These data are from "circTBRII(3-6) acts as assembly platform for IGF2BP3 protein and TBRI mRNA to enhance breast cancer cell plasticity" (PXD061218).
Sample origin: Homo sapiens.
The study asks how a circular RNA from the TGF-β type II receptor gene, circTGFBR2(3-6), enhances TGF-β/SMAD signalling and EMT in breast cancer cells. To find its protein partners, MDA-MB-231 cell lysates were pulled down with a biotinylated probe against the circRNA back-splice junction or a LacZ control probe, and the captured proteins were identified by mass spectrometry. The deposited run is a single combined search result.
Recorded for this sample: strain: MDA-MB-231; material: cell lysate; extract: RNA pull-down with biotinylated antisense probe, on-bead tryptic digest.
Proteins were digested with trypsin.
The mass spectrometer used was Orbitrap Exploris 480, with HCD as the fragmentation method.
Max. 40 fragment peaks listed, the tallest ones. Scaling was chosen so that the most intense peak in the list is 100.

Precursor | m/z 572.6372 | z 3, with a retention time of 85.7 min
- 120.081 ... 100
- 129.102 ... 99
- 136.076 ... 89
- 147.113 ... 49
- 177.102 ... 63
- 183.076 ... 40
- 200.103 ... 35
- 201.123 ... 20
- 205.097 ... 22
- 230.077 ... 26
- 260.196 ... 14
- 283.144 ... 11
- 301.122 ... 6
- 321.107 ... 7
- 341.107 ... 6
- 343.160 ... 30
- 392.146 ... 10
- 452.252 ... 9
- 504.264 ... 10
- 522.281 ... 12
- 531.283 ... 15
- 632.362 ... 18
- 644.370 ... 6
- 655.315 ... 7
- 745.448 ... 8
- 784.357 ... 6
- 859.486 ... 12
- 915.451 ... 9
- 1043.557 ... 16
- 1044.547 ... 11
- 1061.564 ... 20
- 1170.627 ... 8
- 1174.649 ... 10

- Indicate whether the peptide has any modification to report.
  Yes, oxidation on W7.

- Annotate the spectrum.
  147.113 y1, 260.196 y2, 504.264 y4, 632.362 y5, 745.448 y6, 859.486 y7, 1061.564 y8, 531.283 y8²⁺, 1174.649 y9, 644.370 y10²⁺, 200.103 b2, 129.102 y1-H2O, 1043.557 y8-H2O, 1044.547 y8-NH3, 522.281 y8-H2O²⁺, 183.076 b2-NH3, 343.160 int(NDL)

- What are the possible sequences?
  AQNDLIW[Oxidation]NIKDELK
Certainty: 90%

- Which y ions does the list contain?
  y1, y2, y4, y5, y6, y7, y8, y9 and y10.

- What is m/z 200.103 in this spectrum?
  Ion: b2. m/z: 200.103. Corresponds to the first 2 residues (AQ), charge 1+.

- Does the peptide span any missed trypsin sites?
  The count is 1, after K10.

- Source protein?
  Poly [ADP-ribose] polymerase 1 (PARP1, P09874), residues 240 to 253.